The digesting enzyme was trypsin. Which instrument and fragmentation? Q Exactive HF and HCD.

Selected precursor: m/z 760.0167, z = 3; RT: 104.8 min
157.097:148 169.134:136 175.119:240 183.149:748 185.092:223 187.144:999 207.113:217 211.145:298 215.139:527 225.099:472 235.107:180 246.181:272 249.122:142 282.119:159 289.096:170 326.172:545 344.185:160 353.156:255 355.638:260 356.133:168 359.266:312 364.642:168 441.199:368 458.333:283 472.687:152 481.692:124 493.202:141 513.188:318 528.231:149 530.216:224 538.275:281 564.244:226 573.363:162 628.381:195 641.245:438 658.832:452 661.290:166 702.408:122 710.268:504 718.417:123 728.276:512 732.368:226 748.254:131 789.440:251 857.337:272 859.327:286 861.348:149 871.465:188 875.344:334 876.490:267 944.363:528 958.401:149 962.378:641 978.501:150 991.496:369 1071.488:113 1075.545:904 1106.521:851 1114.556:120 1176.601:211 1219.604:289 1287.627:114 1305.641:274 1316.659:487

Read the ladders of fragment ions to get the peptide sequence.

For precursor m/z 760.0167 and charge 3+: neutral mass 2277.028 Da.

Reading the y ions from the C-terminus, with water plus a proton (19.018) as the start:
y2 246.181: +227.163 = tentatively K + V, order unknown
y3 359.266: +113.085 = L/I
y4 458.333: +99.067 = V
y5 573.363: +115.030 = D
y6 702.408: +129.045 = E
y7 789.440: +87.032 = S
y9 991.496: +202.056 = tentatively D + S, order unknown
y10 1106.521: +115.025 = D
y11 1219.604: +113.083 = L/I
y12 1316.659: +97.055 = P
From the final y ion to the full peptide (MH+): 961.38 = residues not identified by this step

b ladder, starting at 1.007 for a proton, read from the N-terminus:
b2 225.099: +224.092 = tentatively H + S, order unknown
b3 282.119: +57.020 = G
b4 353.156: +71.037 = A
b5 513.188: +160.032 = C(+57.02)
b6 641.245: +128.057 = Q
b7 728.276: +87.031 = S
b8 875.344: +147.068 = F
b9 962.378: +87.034 = S

What the steps support is [224.092]GAC(cam)QSFSPLD[202.056]SEDVL[227.163]; they leave the rest open. L stands for leucine or isoleucine, which have the same mass.

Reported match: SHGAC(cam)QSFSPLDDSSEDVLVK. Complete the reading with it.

- SH: calculated 224.091, observed 224.092
- DS: calculated 202.059, observed 202.056
- VK: calculated 227.163, observed 227.163
Whole peptide: calculated 2277.022 Da, measured 2277.028.

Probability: 0.99
Fragment annotation:
| m/z | ion |
|---|---|
| 246.181 | y2 |
| 359.266 | y3 |
| 458.333 | y4 |
| 573.363 | y5 |
| 702.408 | y6 |
| 789.440 | y7 |
| 991.496 | y9 |
| 1106.521 | y10 |
| 1219.604 | y11 |
| 1316.659 | y12 |
| 658.832 | y12++ |
| 225.099 | b2 |
| 282.119 | b3 |
| 353.156 | b4 |
| 513.188 | b5 |
| 641.245 | b6 |
| 728.276 | b7 |
| 364.642 | b7++ |
| 875.344 | b8 |
| 962.378 | b9 |
| 481.692 | b9++ |
| 530.216 | b10++ |
| 710.268 | b7-H2O |
| 355.638 | b7-H2O++ |
| 356.133 | b7-NH3++ |
| 857.337 | b8-H2O |
| 944.363 | b9-H2O |
| 472.687 | b9-H2O++ |
| 157.097 | internal SP-CO |
| 183.149 | internal PL-CO |
| 185.092 | internal SP |
| 207.113 | internal SF-CO |
| 211.145 | internal PL |
| 235.107 | internal SF |
| 289.096 | internal C(cam)Q |
| 326.172 | internal PLD |
| 441.199 | internal PLDD |
| 528.231 | internal PLDDS |